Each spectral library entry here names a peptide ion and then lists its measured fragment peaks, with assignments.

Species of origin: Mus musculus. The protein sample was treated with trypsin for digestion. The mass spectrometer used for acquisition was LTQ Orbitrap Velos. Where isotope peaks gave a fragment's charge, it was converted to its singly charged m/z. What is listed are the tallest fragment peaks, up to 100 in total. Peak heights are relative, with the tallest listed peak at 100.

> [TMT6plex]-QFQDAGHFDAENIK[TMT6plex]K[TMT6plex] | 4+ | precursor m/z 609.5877
105.454 1
110.072 7 imm. H
146.998 1
147.910 1
172.272 1
221.090 1
316.182 1
404.743 1
480.839 1 y4^2
497.078 1
505.383 1
507.256 8 b7^2
507.748 2
535.573 1
543.736 1
580.354 1
580.782 3 b8^2
588.310 1
590.310 3
605.853 1
702.781 1
711.400 2
748.386 9 b4
799.171 3
808.972 2 y10^2
873.411 1
876.441 6 b6
877.456 3
922.312 5
985.507 5
1133.948 1
1148.065 1
1160.752 3 y6
1275.764 10 y7
1422.839 15 y8
1559.903 4 y9
1616.904 1 y10
1687.957 6 y11
2278.206 7
2417.313 3
2435.331 100 p
Estimated probability: 99%

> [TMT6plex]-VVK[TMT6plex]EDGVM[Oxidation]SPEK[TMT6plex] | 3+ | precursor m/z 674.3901
186.123 1
205.133 1
230.171 8 tag ion
248.180 1
260.205 2
301.691 1 y3^2
329.239 1 b1
376.275 4 y1
391.846 4
428.308 2 b2
457.815 2 b4^2
485.820 1
543.835 2 b6^2
570.255 2
574.313 1
602.374 9 y3
608.970 1
634.883 1
651.273 1
652.822 1
665.367 3
665.885 1
666.886 3 b8^2
672.460 1
689.402 5 y4
710.411 2 b9^2
772.446 2 y5-CH4SO
814.988 1
847.472 1
893.040 1
923.527 1
924.016 2
928.537 4 y7-CH4SO
992.534 3 y7
1029.637 14 b5
1050.043 1
1157.729 9 a7
1185.728 4 b7
1287.728 4
1355.800 2 b9-CH4SO
1553.301 1
1727.989 2
1800.034 19
1863.917 1
1864.034 19
1939.151 1
1957.161 78
2003.154 3
2006.140 2
2018.118 1
2021.158 100 p
Estimated probability: 99%